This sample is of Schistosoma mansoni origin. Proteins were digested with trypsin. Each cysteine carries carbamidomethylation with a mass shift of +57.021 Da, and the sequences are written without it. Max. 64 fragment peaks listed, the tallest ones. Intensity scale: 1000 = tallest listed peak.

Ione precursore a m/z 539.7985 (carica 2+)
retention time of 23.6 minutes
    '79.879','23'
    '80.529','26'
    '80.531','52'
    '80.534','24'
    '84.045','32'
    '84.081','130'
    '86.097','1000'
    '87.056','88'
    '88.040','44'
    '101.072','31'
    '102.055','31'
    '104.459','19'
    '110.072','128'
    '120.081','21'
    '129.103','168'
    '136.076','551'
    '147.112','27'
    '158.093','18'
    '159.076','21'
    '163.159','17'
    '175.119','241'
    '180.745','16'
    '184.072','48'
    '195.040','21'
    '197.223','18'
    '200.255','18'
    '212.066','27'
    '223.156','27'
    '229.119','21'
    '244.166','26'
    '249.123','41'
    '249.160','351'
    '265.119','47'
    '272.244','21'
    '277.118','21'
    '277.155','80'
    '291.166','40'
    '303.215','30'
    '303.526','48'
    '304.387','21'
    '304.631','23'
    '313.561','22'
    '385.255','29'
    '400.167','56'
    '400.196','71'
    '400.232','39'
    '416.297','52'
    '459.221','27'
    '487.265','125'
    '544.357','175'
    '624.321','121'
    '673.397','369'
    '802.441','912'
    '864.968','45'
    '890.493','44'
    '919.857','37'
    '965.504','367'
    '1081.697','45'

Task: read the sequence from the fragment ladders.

The precursor, m/z 539.7985 with charge state 2+, has neutral mass 1077.582 Da.

We read the y series from the C-terminus, starting from water plus a proton (19.018):
y1 175.119: +156.101 = R
y2 303.215: +128.096 = K
y3 416.297: +113.082 = L/I
y4 544.357: +128.060 = Q
y5 673.397: +129.040 = E
y6 802.441: +129.044 = E
y7 965.504: +163.063 = Y
Gap from the last y ion to MH+: 113.09 = L/I

With a calculated mass of 1077.582 Da, IYEEQLKR is the matched peptide. The steps do not tell L from I, so the letters chosen there are not shown by the ladders.

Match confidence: 99%
Peaks accounted for:
ion	m/z
immonium E-H2O	84.05
immonium K-NH3	84.08
immonium L/I	86.10
immonium Q	101.07
immonium E	102.06
immonium Y	136.08
y1-NH3	158.09
y1	175.12
a2	249.16
b2	277.16
y2	303.22
y3	416.30
y4	544.36
y5	673.40
y6	802.44
y7	965.50